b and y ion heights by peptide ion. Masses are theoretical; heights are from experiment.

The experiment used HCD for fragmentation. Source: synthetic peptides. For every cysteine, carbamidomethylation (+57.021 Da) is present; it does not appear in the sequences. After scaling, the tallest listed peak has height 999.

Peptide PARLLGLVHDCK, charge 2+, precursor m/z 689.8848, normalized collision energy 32
147.11	140	y1
169.10	30	b2
307.14	999	y2
325.20	70	b3
422.17	370	y3
438.28	60	b4
479.30	120	b9++
536.82	370	b10++
551.37	110	b5
559.23	350	y4
608.39	50	b6
616.83	210	b11++
658.30	190	y5
721.47	270	b7
820.54	609	b8
828.40	110	y7
941.49	40	y8
957.60	270	b9
1054.57	70	y9
1072.63	619	b10

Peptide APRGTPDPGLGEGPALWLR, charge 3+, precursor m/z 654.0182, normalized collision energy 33
169.10	30	b2
175.12	130	y1
288.20	80	y2
348.18	40	b7++
378.23	150	y6++
396.70	50	b8++
406.74	60	y7++
425.21	280	b9++
474.28	260	y3
481.76	140	b10++
483.27	70	b5
510.27	110	b11++
574.79	30	b12++
587.37	170	y4
603.30	30	b13++
633.35	70	y12++
658.40	140	y5
695.35	959	b7
755.46	500	y6
792.40	10	b8
812.48	779	y7
849.42	789	b9
941.52	270	y8
962.51	150	b10
998.54	999	y9
1019.53	80	b11
1111.63	70	y10
1148.57	50	b12
1168.65	70	y11
1205.59	50	b13

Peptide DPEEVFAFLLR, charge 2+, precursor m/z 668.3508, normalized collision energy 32
175.12	90	y1
213.09	240	b2
288.20	60	y2
342.13	330	b3
401.29	80	y3
471.17	440	b4
548.36	170	y4
570.24	170	b5
610.84	80	y10++
619.39	340	y5
717.31	40	b6
766.46	999	y6
788.35	20	b7
865.53	619	y7
994.57	460	y8
1123.61	240	y9

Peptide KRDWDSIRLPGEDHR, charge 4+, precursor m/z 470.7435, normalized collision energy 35
156.59	111	y2++
175.12	545	y1
200.62	20	b3++
214.11	101	y3++
285.20	40	b2
293.66	10	b4++
312.18	999	y2
351.17	61	b5++
353.19	50	b8+++
355.66	40	y6++
393.88	40	y10+++
394.69	20	b6++
400.23	121	b3
423.24	222	b10+++
427.20	121	y3
442.24	40	b11+++
490.26	81	y8++
494.25	20	y12+++
523.60	30	b13+++
529.28	192	b8++
546.80	827	y9++
556.25	71	y4
569.29	91	b14+++
585.82	91	b9++
586.31	71	b4
590.32	303	y10++
613.27	111	y5
647.83	121	y11++
662.86	192	b11++
701.34	71	b5
710.32	71	y6
727.38	81	b12++
740.87	30	y12++
784.89	61	b13++
788.37	20	b6

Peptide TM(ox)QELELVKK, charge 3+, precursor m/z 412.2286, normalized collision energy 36
147.11	509	y1
187.64	20	y3++
244.18	70	y4++
249.09	509	b2
275.21	999	y2
365.25	40	y6++
374.28	490	y3
377.15	420	b3
487.36	490	y4
506.19	539	b4
567.32	10	y9++
616.40	310	y5
619.28	40	b5
729.49	110	y6
748.32	10	b6
858.53	60	y7

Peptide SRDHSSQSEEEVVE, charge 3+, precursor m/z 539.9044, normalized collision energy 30
148.06	320	y1
247.13	150	y2
496.23	20	b4
507.72	70	b9++
572.24	220	b10++
583.26	20	b5
636.76	999	b11++
686.29	340	b12++
735.83	40	b13++
798.35	20	b7
1014.42	10	b9
1272.51	30	b11

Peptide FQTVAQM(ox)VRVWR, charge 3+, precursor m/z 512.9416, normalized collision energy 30
175.12	50	y1
276.13	220	b2
377.18	30	b3
495.77	60	y7++
531.29	240	y8++
580.82	230	y9++
631.35	999	y10++
695.37	100	y11++

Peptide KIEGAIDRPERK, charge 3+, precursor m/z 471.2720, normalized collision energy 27
242.19	30	b2
303.21	10	y2
343.21	100	y5++
371.23	10	b3
492.78	10	y8++
521.29	200	y9++
529.31	20	y4
585.81	999	y10++
633.35	30	b11++
642.36	949	y11++
685.41	10	y5

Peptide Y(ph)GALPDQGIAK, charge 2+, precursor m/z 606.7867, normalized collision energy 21
147.11	10	y1
218.15	30	y2
301.06	70	b2
364.70	20	y7++
372.10	490	b3
388.26	20	y4
421.24	30	y8++
485.18	240	b4
516.31	20	y5
631.34	20	y6
728.39	999	y7
841.48	130	y8
912.51	20	y9
995.42	30	b9
1066.46	20	b10